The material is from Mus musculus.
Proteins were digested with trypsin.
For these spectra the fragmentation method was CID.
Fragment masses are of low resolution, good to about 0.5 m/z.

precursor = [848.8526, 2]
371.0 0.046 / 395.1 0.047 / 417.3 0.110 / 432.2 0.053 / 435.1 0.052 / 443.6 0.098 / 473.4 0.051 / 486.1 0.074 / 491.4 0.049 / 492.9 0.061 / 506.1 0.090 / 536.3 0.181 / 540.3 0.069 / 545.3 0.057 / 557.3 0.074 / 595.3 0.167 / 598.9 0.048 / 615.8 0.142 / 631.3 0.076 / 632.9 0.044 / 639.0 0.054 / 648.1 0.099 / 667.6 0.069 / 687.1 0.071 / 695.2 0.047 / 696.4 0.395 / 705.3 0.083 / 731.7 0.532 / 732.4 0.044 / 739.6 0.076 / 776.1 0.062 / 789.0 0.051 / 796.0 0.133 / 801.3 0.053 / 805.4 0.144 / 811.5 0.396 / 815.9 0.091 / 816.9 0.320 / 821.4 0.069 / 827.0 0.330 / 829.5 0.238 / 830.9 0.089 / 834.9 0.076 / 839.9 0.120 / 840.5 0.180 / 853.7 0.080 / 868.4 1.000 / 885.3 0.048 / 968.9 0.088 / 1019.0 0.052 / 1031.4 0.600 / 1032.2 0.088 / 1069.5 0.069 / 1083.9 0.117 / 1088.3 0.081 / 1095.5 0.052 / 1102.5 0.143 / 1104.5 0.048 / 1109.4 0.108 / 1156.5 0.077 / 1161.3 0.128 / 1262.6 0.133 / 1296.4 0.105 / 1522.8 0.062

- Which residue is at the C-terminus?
  That is lysine (K).

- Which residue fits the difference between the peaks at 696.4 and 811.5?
  The gap is 115.1, which matches aspartate (D), residue mass 115.0.

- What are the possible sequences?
  SFAEC[+57.0215]AYGDC[+57.0215]C[+57.0215]K[+229.1629], 99%

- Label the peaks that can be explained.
  536.3 = y2, 696.4 = y3, 811.5 = y4, 868.4 = y5, 1031.4 = y6, 1102.5 = y7, 1262.6 = y8, 731.7 = y10++, 805.4 = y11++, 595.3 = b5, 829.5 = b7, 417.3 = b4-H2O, 801.3 = a7, 839.9 = prec-H2O++

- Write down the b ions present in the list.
  b5 and b7.

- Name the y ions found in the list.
  y2, y3, y4, y5, y6, y7, y8, y10 and y11.